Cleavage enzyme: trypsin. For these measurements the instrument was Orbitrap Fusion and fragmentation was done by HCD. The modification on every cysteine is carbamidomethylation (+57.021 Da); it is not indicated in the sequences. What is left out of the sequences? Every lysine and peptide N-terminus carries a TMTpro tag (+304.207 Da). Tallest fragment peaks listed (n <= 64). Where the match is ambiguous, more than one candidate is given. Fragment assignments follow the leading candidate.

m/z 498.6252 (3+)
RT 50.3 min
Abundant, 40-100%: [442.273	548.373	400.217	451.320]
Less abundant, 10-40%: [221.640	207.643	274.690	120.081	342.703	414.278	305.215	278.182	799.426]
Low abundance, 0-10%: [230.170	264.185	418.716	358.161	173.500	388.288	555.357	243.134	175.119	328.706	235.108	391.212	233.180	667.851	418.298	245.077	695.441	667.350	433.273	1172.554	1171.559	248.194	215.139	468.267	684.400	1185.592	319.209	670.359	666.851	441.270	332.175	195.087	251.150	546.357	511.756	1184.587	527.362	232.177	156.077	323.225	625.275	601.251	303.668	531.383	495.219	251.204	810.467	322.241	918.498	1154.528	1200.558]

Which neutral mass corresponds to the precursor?
By the relation M = (m/z − 1.00728) × 3, M is 1492.854 Da.

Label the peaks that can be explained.
immonium F = 120.081, internal LE-CO = 215.139, b1++ = 221.640, internal LE = 243.134, internal ED = 245.077, y2++ = 274.690, b2++ = 278.182, whole tag = 305.215, b3++ = 342.703, internal LED = 358.161, b4-H2O++ = 391.212, b4++ = 400.217, a1 = 414.278, b1 = 442.273, y1 = 451.320, a2 = 527.362, y2 = 548.373, b2 = 555.357, b3 = 684.400, y3 = 695.441, b4 = 799.426, y4 = 810.467

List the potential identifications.
HLEDFPK 99%

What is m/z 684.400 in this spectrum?
mz=684.400; ion=b3; description=the first 3 residues (HLE), charge 1+